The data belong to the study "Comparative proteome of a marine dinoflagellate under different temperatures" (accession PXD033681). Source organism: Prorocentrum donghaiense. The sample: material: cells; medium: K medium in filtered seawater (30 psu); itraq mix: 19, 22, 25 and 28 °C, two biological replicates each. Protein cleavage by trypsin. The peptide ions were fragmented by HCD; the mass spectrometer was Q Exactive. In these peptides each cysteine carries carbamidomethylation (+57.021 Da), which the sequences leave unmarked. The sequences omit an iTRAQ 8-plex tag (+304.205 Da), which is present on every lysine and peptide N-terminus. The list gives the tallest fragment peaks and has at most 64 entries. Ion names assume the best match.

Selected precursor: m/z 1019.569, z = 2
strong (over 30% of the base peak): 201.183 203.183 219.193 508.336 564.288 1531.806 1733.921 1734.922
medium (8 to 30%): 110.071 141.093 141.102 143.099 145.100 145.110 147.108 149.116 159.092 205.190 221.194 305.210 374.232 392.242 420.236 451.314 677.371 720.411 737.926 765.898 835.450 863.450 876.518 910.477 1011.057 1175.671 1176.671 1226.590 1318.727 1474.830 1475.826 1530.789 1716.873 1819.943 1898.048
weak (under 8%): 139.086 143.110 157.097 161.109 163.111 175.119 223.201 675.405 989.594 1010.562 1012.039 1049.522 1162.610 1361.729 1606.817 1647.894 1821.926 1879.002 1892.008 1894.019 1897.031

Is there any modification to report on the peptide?
None to report.

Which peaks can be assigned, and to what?
451.314 → y1+
508.336 → y2+
720.411 → y4+
876.518 → y5+
989.594 → y6+
1175.671 → y7+
1474.830 → y9+
737.926 → y9++
420.236 → b1+
564.288 → b3+
677.371 → b4+
863.450 → b5+
1049.522 → b6+
1162.610 → b7+
1530.789 → b10+
765.898 → b10++
392.242 → a1+
835.450 → a5+
1010.562 → prec-H2O++
1011.057 → prec-NH3++
159.092 → immonium W
305.210 → tag ion
1176.671 → y7+ iso1
1475.826 → y9+ iso1

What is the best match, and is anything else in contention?
DGSLWWLRPDGK 0.99

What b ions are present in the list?
b1, b3, b4, b5, b6, b7 and b10.

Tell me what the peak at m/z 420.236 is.
The ion observed at m/z 420.236 is b1+. It represents the first residue (D), charge 1+.

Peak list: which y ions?
y1, y2, y4, y5, y6, y7 and y9.

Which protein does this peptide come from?
methionine adenosyltransferase (PCOR1329_LOCUS9940, A0ABN9Q9A3, Prorocentrum cordatum), residues 222 to 233 (shared; other genes: 11).